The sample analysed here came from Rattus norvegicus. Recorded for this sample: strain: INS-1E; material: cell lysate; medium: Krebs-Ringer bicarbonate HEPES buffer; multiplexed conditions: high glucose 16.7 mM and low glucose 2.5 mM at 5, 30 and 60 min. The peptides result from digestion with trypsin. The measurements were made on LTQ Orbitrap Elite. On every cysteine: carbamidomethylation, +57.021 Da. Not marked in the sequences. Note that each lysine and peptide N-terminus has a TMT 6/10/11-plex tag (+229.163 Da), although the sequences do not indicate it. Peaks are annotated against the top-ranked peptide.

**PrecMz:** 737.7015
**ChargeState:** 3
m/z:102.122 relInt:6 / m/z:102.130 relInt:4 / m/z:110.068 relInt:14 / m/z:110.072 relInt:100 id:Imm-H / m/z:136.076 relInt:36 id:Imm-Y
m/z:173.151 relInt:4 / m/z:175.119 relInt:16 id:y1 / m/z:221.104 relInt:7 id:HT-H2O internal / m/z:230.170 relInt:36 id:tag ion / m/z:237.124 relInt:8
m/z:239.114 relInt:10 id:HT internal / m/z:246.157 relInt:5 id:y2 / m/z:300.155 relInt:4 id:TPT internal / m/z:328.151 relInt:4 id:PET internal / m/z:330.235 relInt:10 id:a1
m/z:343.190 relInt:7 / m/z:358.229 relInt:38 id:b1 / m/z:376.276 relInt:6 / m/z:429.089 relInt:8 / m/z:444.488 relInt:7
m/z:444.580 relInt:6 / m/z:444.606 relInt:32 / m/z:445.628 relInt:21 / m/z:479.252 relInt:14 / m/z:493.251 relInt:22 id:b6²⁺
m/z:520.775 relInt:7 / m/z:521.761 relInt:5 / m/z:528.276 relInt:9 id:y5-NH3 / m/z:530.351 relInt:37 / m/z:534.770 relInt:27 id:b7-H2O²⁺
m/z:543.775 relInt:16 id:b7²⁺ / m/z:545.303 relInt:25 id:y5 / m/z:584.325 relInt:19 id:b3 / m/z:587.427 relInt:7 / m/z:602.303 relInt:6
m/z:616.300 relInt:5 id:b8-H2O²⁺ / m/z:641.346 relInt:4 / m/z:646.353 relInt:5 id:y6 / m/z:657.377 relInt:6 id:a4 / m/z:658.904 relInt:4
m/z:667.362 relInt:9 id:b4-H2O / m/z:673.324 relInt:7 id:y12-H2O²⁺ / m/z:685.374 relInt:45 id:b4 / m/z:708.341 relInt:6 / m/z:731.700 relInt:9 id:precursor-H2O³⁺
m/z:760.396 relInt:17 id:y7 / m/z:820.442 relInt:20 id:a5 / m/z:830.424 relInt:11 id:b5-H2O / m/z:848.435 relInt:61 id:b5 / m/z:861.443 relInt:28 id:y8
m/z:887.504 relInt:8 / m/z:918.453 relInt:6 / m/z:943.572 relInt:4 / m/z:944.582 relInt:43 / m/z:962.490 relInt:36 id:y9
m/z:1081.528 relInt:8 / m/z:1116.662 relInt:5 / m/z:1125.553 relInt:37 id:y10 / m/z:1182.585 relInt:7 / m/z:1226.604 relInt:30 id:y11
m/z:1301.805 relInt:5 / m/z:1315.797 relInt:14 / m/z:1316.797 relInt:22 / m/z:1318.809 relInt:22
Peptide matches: {"QPETYHTYTTNTPTTAR": 0.99}
Modifications: only the fixed ones | Theoretical neutral mass: 2210.0807 Da | Precursor error: +0.9 ppm | Cleavages seen: 13 of 16 | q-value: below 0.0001 | Source protein: Host cell factor 1 (Hcfc1, D3ZN95) | Organism: Rattus norvegicus | Order not shown by the fragments: P2-E3, P13-T15